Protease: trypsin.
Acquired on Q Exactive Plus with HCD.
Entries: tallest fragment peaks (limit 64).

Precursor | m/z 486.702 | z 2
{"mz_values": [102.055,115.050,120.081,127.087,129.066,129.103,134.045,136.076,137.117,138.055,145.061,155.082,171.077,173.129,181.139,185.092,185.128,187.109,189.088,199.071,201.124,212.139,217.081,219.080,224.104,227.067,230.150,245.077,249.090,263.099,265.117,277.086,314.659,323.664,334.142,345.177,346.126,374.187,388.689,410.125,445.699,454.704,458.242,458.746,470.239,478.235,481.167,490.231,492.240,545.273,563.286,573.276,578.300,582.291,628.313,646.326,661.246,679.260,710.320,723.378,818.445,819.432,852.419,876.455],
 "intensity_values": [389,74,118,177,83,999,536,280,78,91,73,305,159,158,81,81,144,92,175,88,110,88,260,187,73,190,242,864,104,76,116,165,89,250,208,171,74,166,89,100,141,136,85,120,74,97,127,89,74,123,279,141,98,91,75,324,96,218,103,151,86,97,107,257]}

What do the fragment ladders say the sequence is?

The precursor has m/z 486.702 and charge 2+, which gives a neutral mass of 971.389 Da.

y ions in order from the C-terminus, measured from water plus a proton (19.018):
y1 134.045: +115.027 = D
y3 410.125: +276.080 = possibly E + M(+15.99)
y4 481.167: +71.042 = A
The last y ion falls 491.23 short of MH+, which corresponds to residues not identified by this step

b ions in order from the N-terminus, measured from a proton (1.007):
b2 230.150: +229.143 = possibly K + T
b3 345.177: +115.027 = D
b4 492.240: +147.063 = F
b5 563.286: +71.046 = A
b6 710.320: +147.034 = M(+15.99)
Step from the final b ion to the whole peptide (MH+ - H2O): 244.07 = possibly D + E

Between the cleavages of b 710.320 and y 134.045, by the precursor mass: 129.04 = E

The steps fix (229.143 Da)DFAM(ox)ED, where a mass stands for residues that they leave open.

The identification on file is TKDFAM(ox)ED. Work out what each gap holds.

229.143: TK, 229.143 by calculation
Total: 971.391 Da calculated, 971.389 Da from the precursor.

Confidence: 0.99
Annotated peaks:
  134.045 y1
  410.125 y3
  481.167 y4
  230.150 b2
  345.177 b3
  492.240 b4
  563.286 b5
  710.320 b6
  245.077 y2-H2O
  346.126 y3-CH4SO
  679.260 y6-CH4SO
  212.139 b2-H2O
  545.273 b5-H2O
  454.704 parent-CH4SO²⁺
  334.142 DFA internal
  102.055 imm E
  120.081 imm F